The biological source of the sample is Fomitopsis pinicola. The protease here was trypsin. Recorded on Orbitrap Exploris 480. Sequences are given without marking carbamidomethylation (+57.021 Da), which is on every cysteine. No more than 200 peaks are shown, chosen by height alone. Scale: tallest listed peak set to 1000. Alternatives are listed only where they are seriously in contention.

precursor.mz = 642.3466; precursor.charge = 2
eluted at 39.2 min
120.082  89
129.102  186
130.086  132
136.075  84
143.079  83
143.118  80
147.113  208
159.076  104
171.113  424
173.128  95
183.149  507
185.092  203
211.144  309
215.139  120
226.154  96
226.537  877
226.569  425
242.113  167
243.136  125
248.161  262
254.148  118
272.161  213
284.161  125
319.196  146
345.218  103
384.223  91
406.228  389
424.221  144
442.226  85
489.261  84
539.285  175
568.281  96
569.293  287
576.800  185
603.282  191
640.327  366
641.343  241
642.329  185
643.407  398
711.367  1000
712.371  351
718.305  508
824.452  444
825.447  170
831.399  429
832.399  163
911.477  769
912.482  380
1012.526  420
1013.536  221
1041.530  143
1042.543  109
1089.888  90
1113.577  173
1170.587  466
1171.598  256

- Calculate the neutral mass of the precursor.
  With 1.00728 as the proton mass, (m/z − 1.00728) × 2 = 1282.679 Da.

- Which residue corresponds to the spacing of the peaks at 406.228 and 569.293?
  The interval measures 163.065 and matches tyrosine (Y), residue mass 163.063.

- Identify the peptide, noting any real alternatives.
  1) IGTTSLAAYSATK (confident)

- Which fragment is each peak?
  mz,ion
129.102,y1-H2O
130.086,y1-NH3
136.075,imm(Y)
143.118,a2
147.113,y1
159.076,internal-GT
171.113,b2
248.161,y2
254.148,b3-H2O
272.161,b3
319.196,y3
406.228,y4
442.226,b5-H2O
569.293,y5
576.800,y12-H2O++
640.327,y6
711.367,y7
712.371,y7 13C
824.452,y8
911.477,y9
912.482,y9 13C
1012.526,y10
1013.536,y10 13C
1113.577,y11
1170.587,y12
1171.598,y12 13C

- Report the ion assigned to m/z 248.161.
  The peak at m/z 248.161 belongs to y2, i.e. the last 2 residues (TK), charge 1+.

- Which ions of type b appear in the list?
  b2 and b3.

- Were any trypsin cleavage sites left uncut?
  Zero.